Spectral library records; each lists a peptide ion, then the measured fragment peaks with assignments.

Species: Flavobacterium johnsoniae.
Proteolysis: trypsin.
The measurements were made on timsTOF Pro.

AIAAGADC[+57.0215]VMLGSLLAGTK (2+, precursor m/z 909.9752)
pic 200.106 / 4;
pic 211.146 / 10;
pic 272.142 / 5;
pic 276.067 / 5 (int DC[+57.0215]);
pic 299.206 / 4;
pic 329.144 / 4;
pic 341.183 / 4;
pic 376.219 / 18 (y(4));
pic 384.229 / 14 (b(5));
pic 428.232 / 9;
pic 455.253 / 9 (b(6));
pic 456.265 / 4;
pic 489.302 / 4 (y(5));
pic 530.183 / 8;
pic 545.228 / 4;
pic 570.286 / 6 (b(7));
pic 574.238 / 6;
pic 602.389 / 12 (y(6));
pic 645.268 / 9;
pic 653.394 / 6;
pic 660.280 / 5;
pic 689.433 / 13 (y(7));
pic 691.436 / 6;
pic 703.324 / 4;
pic 728.432 / 6 (y(8)-H2O);
pic 731.317 / 5;
pic 738.386 / 6;
pic 746.443 / 69 (y(8));
pic 748.388 / 18;
pic 774.117 / 4;
pic 776.305 / 7;
pic 779.886 / 5;
pic 782.399 / 11 (y(16)^2);
pic 784.389 / 8;
pic 790.370 / 7;
pic 790.993 / 6;
pic 817.920 / 22 (y(17)^2);
pic 829.410 / 10;
pic 847.331 / 5;
pic 859.522 / 26 (y(9));
pic 861.519 / 7;
pic 879.447 / 6;
pic 889.384 / 5;
pic 900.969 / 11 (precursor-H2O^2);
pic 942.470 / 4;
pic 960.440 / 10 (b(10));
pic 963.494 / 4;
pic 990.574 / 15 (y(10));
pic 1014.642 / 4;
pic 1034.444 / 5;
pic 1089.626 / 12 (y(11));
pic 1112.511 / 4 (b(12)-H2O);
pic 1141.596 / 13;
pic 1248.694 / 4;
pic 1250.693 / 4;
pic 1251.102 / 5;
pic 1364.706 / 7 (y(13));
pic 1494.740 / 4;
pic 1564.748 / 7;
pic 1564.874 / 4;
pic 1750.791 / 10;
pic 1802.927 / 12;
pic 1818.936 / 100;
pic 1820.959 / 14
Reliability: 0.99

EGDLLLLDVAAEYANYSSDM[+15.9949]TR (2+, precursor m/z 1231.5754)
pic 500.274 / 2 (a(5));
pic 510.259 / 1 (b(5)-H2O);
pic 528.273 / 3 (b(5));
pic 538.234 / 2 (y(4));
pic 625.263 / 5 (y(5));
pic 641.352 / 5 (b(6));
pic 701.326 / 1;
pic 712.293 / 2 (y(6));
pic 736.432 / 1 (b(7)-H2O);
pic 743.360 / 1;
pic 754.432 / 3 (b(7));
pic 756.440 / 1;
pic 805.829 / 1;
pic 869.455 / 4 (b(8));
pic 875.348 / 3 (y(7));
pic 926.473 / 1;
pic 940.539 / 1 (a(9));
pic 968.533 / 1 (b(9));
pic 989.411 / 2 (y(8));
pic 1039.569 / 5 (b(10));
pic 1060.461 / 3;
pic 1110.605 / 3 (b(11));
pic 1143.938 / 1;
pic 1208.782 / 1;
pic 1223.537 / 3;
pic 1224.540 / 4;
pic 1240.672 / 1;
pic 1352.551 / 2 (y(11));
pic 2444.057 / 6;
pic 2462.136 / 100 (precursor);
pic 2464.142 / 17
Reliability: 0.99

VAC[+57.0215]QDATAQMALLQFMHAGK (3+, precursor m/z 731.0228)
pic 331.145 / 12 (b(3));
pic 400.181 / 5;
pic 404.122 / 7 (int C[+57.0215]QD);
pic 412.232 / 12 (y(4));
pic 459.207 / 4 (b(4));
pic 466.248 / 7 (y(8)^2);
pic 475.165 / 5 (int AC[+57.0215]QD);
pic 487.214 / 4 (int FMHA);
pic 523.295 / 5;
pic 529.274 / 4;
pic 538.729 / 6;
pic 543.273 / 9 (y(5));
pic 576.211 / 5;
pic 587.279 / 5;
pic 628.247 / 5 (b(6)-NH3);
pic 629.234 / 4;
pic 645.269 / 6 (b(6));
pic 647.244 / 7;
pic 668.642 / 12;
pic 669.312 / 5;
pic 674.319 / 7 (y(18)^3);
pic 675.987 / 3;
pic 690.339 / 30 (y(6));
pic 697.298 / 4;
pic 719.264 / 4;
pic 729.313 / 5;
pic 746.324 / 5 (b(7));
pic 774.398 / 5;
pic 775.307 / 8;
pic 800.331 / 9 (b(8)-NH3);
pic 802.368 / 6;
pic 809.422 / 8 (y(15)^2);
pic 818.395 / 30 (y(7));
pic 860.435 / 5;
pic 867.935 / 5;
pic 906.345 / 3;
pic 913.480 / 5;
pic 922.451 / 5 (y(17)-NH3^2);
pic 930.964 / 11 (y(17)^2);
pic 931.475 / 40 (y(8));
pic 932.960 / 5;
pic 934.479 / 4;
pic 945.409 / 24 (b(9));
pic 977.369 / 17;
pic 1011.976 / 9;
pic 1037.981 / 4 (y(19)-NH3^2);
pic 1044.563 / 14 (y(9));
pic 1046.505 / 18 (y(19)^2);
pic 1047.985 / 5;
pic 1115.613 / 18 (y(10));
pic 1147.498 / 11 (b(11));
pic 1149.482 / 9;
pic 1247.610 / 7;
pic 1259.472 / 3;
pic 1374.674 / 10;
pic 1445.750 / 16 (y(13));
pic 1618.815 / 4;
pic 1632.683 / 4;
pic 1732.833 / 43 (y(16));
pic 1843.894 / 16 (y(17)-NH3);
pic 1845.909 / 4;
pic 1986.934 / 6;
pic 2020.938 / 100 (y(18));
pic 2191.082 / 12
Reliability: 0.99